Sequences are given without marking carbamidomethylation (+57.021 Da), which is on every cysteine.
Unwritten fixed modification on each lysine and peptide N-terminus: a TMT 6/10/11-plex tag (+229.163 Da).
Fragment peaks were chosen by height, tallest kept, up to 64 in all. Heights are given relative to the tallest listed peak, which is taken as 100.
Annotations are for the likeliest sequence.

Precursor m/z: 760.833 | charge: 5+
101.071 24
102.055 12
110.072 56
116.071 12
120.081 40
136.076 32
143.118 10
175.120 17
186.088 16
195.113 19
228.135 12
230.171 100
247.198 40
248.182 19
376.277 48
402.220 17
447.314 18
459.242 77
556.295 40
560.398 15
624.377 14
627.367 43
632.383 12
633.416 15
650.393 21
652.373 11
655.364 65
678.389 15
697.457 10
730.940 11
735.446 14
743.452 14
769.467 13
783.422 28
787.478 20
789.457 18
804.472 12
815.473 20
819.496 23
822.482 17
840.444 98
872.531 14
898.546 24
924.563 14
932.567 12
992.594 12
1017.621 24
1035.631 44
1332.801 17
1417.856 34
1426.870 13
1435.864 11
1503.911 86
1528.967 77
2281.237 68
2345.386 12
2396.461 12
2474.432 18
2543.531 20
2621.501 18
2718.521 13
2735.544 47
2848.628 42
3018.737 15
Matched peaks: y1 +K at 376.28; y4 +GSI at 633.42; y5 +W at 819.50; y10 at 1528.97; b2 +GD at 402.22; b3 +G at 459.24; b4 +P at 556.30; b5 +V at 655.36; b6 +Q at 783.42; b7 +G at 840.44; a5 at 627.37; immonium Q at 101.07; immonium E at 102.06; immonium F at 120.08; whole tag at 230.17
Call: GDGPVQGIINFEQKESNGPVKVWGSIK
ID confidence: 90%
Alternatives: none
Modified residues: only the fixed ones | Theoretical neutral mass: 3799.1444 Da | Intensity explained: 40% | Bonds covered: 10 of 26 | Protein: Superoxide dismutase [Cu-Zn] (SOD1, P00441) | Residues: 11-37 | Organism: Homo sapiens | Residues the ladder does not order: G1-D2, I8-N17, G18-V22, G24-I26

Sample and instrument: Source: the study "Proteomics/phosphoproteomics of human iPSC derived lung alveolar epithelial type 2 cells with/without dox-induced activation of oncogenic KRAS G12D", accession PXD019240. Sampled organism(s): Homo sapiens. Recorded for this sample: strain: iPSC line with NKX2-1 GFP and SFTPC tdTomato reporters; material: iPSC-derived alveolar epithelial type 2 cells; genotype: doxycycline-inducible KRAS G12D in AAVS1; extract: whole proteome; tmt mix: doxycycline vs vehicle. Protease for the digest: trypsin. Spectra were acquired on Q Exactive HF-X. These are deconvoluted peaks, so an ion of higher charge, the precursor included, can appear at its 1+ m/z.